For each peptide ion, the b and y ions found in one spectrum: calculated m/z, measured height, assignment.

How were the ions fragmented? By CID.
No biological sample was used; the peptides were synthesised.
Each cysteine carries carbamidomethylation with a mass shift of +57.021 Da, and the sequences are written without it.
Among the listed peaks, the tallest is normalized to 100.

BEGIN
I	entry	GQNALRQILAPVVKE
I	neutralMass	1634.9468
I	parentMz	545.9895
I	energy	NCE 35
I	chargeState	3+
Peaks
276.155 [8] [y2]
286.176 [22] [y5(2+)]
300.130 [2] [b3]
320.680 [2] [b6(2+)]
321.695 [5] [y6(2+)]
371.167 [5] [b4]
375.224 [6] [y3]
378.237 [3] [y7(2+)]
384.709 [6] [b7(2+)]
434.779 [3] [y8(2+)]
441.251 [64] [b8(2+)]
474.292 [17] [y4]
484.251 [20] [b5]
497.793 [80] [b9(2+)]
498.808 [16] [y9(2+)]
533.312 [67] [b10(2+)]
571.345 [100] [y5]
576.859 [8] [y10(2+)]
581.838 [5] [b11(2+)]
631.372 [10] [b12(2+)]
633.401 [16] [y11(2+)]
640.353 [16] [b6]
642.382 [64] [y6]
668.919 [11] [y12(2+)]
680.907 [27] [b13(2+)]
725.941 [11] [y13(2+)]
744.954 [41] [b14(2+)]
755.466 [51] [y7]
768.411 [11] [b7]
789.970 [2] [y14(2+)]
868.550 [2] [y8]
881.495 [6] [b8]
994.579 [4] [b9]
996.609 [1] [y9]
1065.616 [6] [b10]
END

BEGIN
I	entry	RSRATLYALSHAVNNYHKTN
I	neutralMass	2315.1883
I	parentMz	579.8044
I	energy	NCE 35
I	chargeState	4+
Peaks
234.108 [5] [y2]
344.870 [4] [b9(3+)]
362.203 [7] [y3]
419.567 [74] [b11(3+)]
428.874 [2] [y11(3+)]
443.246 [100] [b12(3+)]
445.709 [5] [y7(2+)]
460.259 [5] [b8(2+)]
476.269 [32] [b13(3+)]
490.248 [5] [y13(3+)]
495.244 [7] [y8(2+)]
499.262 [15] [y4]
514.283 [15] [b14(3+)]
516.801 [7] [b9(2+)]
530.762 [15] [y9(2+)]
544.602 [6] [y14(3+)]
552.297 [27] [b15(3+)]
560.317 [76] [b10(2+)]
599.292 [2] [y10(2+)]
606.652 [26] [b16(3+)]
615.980 [6] [y16(3+)]
628.847 [26] [b11(2+)]
639.659 [1] [y17(3+)]
642.808 [16] [y11(2+)]
652.338 [29] [b17(3+)]
662.326 [5] [y5]
664.365 [22] [b12(2+)]
685.410 [5] [b6]
691.692 [7] [y18(3+)]
695.036 [80] [b18(3+)]
699.350 [6] [y12(2+)]
713.899 [15] [b13(2+)]
720.703 [2] [y19(3+)]
728.719 [43] [b19(3+)]
734.868 [6] [y13(2+)]
770.921 [6] [b14(2+)]
776.369 [7] [y6]
816.400 [1] [y14(2+)]
827.942 [6] [b15(2+)]
872.942 [9] [y15(2+)]
890.411 [16] [y7]
909.474 [17] [b16(2+)]
978.003 [4] [b17(2+)]
989.480 [7] [y8]
1060.517 [2] [y9]
END

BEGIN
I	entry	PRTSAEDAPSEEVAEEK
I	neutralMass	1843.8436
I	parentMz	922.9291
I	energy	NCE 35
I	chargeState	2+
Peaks
276.155 [4] [y2]
355.209 [1] [b3]
405.198 [3] [y3]
414.696 [1] [b8(2+)]
442.241 [2] [b4]
476.235 [12] [y4]
506.738 [2] [b10(2+)]
513.278 [3] [b5]
571.260 [1] [b11(2+)]
575.304 [9] [y5]
602.272 [4] [y11(2+)]
635.781 [10] [b12(2+)]
642.321 [14] [b6]
666.794 [1] [y12(2+)]
685.315 [9] [b13(2+)]
702.312 [3] [y13(2+)]
704.346 [11] [y6]
720.834 [3] [b14(2+)]
745.828 [3] [y14(2+)]
757.348 [100] [b7]
785.355 [8] [b15(2+)]
796.352 [9] [y15(2+)]
828.385 [33] [b8]
833.389 [4] [y7]
849.876 [12] [b16(2+)]
874.403 [5] [y16(2+)]
1012.469 [2] [b10]
1017.474 [22] [y9]
1088.511 [76] [y10]
1141.512 [15] [b11]
1203.538 [18] [y11]
1270.555 [23] [b12]
1332.580 [7] [y12]
1369.623 [21] [b13]
1403.617 [4] [y13]
1440.660 [14] [b14]
1490.649 [5] [y14]
1569.703 [20] [b15]
1591.697 [4] [y15]
1698.745 [6] [b16]
END

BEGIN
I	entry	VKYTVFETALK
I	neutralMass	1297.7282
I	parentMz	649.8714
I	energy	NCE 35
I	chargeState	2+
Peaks
228.171 [16] [b2]
260.197 [2] [y2]
331.234 [2] [y3]
391.234 [13] [b3]
432.282 [7] [y4]
492.282 [5] [b4]
520.277 [5] [b9(2+)]
536.290 [1] [y9(2+)]
561.324 [6] [y5]
591.350 [17] [b5]
600.337 [32] [y10(2+)]
708.393 [35] [y6]
738.419 [4] [b6]
807.461 [15] [y7]
867.461 [4] [b7]
908.509 [36] [y8]
968.509 [2] [b8]
1039.546 [3] [b9]
1071.572 [100] [y9]
1152.630 [6] [b10]
END

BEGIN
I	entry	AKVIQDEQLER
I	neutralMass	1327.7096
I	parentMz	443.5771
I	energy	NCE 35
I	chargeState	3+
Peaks
175.119 [11] [y1]
200.139 [17] [b2]
209.126 [6] [y3(2+)]
270.679 [15] [b5(2+)]
273.156 [13] [y4(2+)]
299.208 [5] [b3]
304.162 [44] [y2]
328.192 [12] [b6(2+)]
337.677 [7] [y5(2+)]
392.714 [51] [b7(2+)]
395.190 [33] [y6(2+)]
412.292 [46] [b4]
417.246 [100] [y3]
456.743 [35] [b8(2+)]
459.220 [28] [y7(2+)]
513.285 [22] [b9(2+)]
515.762 [10] [y8(2+)]
540.350 [29] [b5]
545.304 [60] [y4]
565.296 [26] [y9(2+)]
577.806 [7] [b10(2+)]
629.344 [1] [y10(2+)]
655.377 [13] [b6]
674.347 [5] [y5]
784.420 [15] [b7]
789.374 [12] [y6]
912.479 [6] [b8]
END

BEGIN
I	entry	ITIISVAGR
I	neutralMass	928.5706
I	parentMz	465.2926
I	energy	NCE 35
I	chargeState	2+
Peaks
175.119 [10] [y1]
215.139 [35] [b2]
232.140 [15] [y2]
303.178 [26] [y3]
328.223 [16] [b3]
358.227 [14] [y7(2+)]
402.246 [30] [y4]
408.751 [4] [y8(2+)]
441.307 [40] [b4]
489.278 [100] [y5]
528.339 [9] [b5]
602.362 [71] [y6]
627.408 [7] [b6]
698.445 [5] [b7]
715.446 [92] [y7]
755.466 [1] [b8]
816.494 [9] [y8]
END

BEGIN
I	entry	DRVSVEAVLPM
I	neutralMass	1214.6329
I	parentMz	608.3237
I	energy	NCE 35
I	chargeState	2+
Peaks
247.111 [54] [y2]
360.195 [20] [y3]
428.730 [5] [b8(2+)]
485.272 [8] [b9(2+)]
530.301 [3] [y5]
533.798 [7] [b10(2+)]
557.304 [2] [b5]
659.343 [2] [y6]
686.347 [2] [b6]
757.384 [3] [b7]
758.412 [1] [y7]
856.452 [38] [b8]
969.536 [100] [b9]
END

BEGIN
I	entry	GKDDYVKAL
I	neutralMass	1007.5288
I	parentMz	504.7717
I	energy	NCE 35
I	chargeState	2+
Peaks
186.124 [26] [b2]
203.139 [29] [y2]
301.151 [14] [b3]
331.234 [37] [y3]
354.700 [1] [y6(2+)]
403.706 [4] [b7(2+)]
412.213 [4] [y7(2+)]
416.178 [37] [b4]
430.302 [84] [y4]
439.224 [100] [b8(2+)]
476.261 [9] [y8(2+)]
579.241 [15] [b5]
593.366 [35] [y5]
678.309 [72] [b6]
708.393 [35] [y6]
806.404 [86] [b7]
823.420 [95] [y7]
877.441 [9] [b8]
END

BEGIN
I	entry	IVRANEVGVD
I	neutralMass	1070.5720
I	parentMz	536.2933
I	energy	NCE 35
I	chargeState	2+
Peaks
233.113 [2] [y2]
290.135 [5] [y3]
369.261 [5] [b3]
389.203 [12] [y4]
391.730 [4] [b7(2+)]
420.240 [21] [b8(2+)]
440.298 [2] [b4]
469.775 [100] [b9(2+)]
518.246 [16] [y5]
554.341 [4] [b5]
683.383 [11] [b6]
782.452 [25] [b7]
839.473 [30] [b8]
859.427 [4] [y8]
938.542 [4] [b9]
END

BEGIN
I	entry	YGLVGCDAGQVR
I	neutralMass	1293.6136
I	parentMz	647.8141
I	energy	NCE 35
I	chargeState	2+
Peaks
221.092 [7] [b2]
274.187 [4] [y2]
334.176 [26] [b3]
402.246 [4] [y3]
403.185 [3] [y7(2+)]
431.695 [1] [y8(2+)]
433.245 [12] [b4]
459.267 [13] [y4]
481.230 [7] [y9(2+)]
490.266 [6] [b5]
530.305 [18] [y5]
537.772 [13] [y10(2+)]
566.282 [4] [y11(2+)]
765.324 [7] [b7]
805.362 [16] [y7]
836.361 [5] [b8]
862.384 [100] [y8]
893.382 [5] [b9]
961.452 [28] [y9]
1021.441 [4] [b10]
1120.509 [5] [b11]
1131.557 [1] [y11]
END

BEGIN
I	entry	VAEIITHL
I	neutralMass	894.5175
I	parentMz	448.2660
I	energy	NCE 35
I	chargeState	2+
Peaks
132.102 [3] [y1]
171.113 [43] [b2]
242.150 [3] [y4(2+)]
269.161 [9] [y2]
300.155 [31] [b3]
363.213 [14] [y6(2+)]
370.208 [36] [y3]
382.719 [39] [b7(2+)]
398.732 [6] [y7(2+)]
413.239 [38] [b4]
483.293 [67] [y4]
526.324 [17] [b5]
596.377 [65] [y5]
627.371 [5] [b6]
725.419 [100] [y6]
764.430 [20] [b7]
796.456 [15] [y7]
END